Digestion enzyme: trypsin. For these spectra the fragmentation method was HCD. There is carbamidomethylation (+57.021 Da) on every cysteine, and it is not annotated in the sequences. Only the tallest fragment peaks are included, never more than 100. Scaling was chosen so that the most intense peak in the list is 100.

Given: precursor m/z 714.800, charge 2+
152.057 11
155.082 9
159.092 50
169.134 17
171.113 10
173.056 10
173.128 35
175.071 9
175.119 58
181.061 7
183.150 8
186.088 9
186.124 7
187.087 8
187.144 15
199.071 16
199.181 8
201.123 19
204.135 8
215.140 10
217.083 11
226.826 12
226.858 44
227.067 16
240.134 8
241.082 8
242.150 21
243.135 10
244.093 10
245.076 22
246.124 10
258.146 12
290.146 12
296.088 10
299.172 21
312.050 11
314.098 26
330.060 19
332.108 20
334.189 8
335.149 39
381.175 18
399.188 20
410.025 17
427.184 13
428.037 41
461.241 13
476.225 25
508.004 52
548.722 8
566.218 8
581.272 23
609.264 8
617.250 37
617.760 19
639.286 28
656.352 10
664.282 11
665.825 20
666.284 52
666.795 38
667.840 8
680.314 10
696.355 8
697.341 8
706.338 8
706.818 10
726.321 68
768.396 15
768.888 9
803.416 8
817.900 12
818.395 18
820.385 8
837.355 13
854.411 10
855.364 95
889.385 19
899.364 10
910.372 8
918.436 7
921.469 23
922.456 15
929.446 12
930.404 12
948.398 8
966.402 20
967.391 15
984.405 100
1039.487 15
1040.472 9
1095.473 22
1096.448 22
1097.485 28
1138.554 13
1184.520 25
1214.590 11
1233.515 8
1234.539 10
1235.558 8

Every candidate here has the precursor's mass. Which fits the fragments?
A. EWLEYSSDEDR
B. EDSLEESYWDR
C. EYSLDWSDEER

B - EDSLEESYWDR.

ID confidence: 99%
Ion assignments: 984.405 (y7), 855.364 (y6), 726.321 (y5), 175.119 (y1), 159.092 (imm(W)), 1097.485 (y8), 639.286 (y4), 314.098 (b3-H2O), 1184.520 (y9), 476.225 (y3), 245.076 (b2), 332.108 (b3), 966.402 (y7-H2O), 227.067 (b2-H2O), 837.355 (y6-H2O), 427.184 (b4-H2O), 290.146 (y2), 217.083 (a2)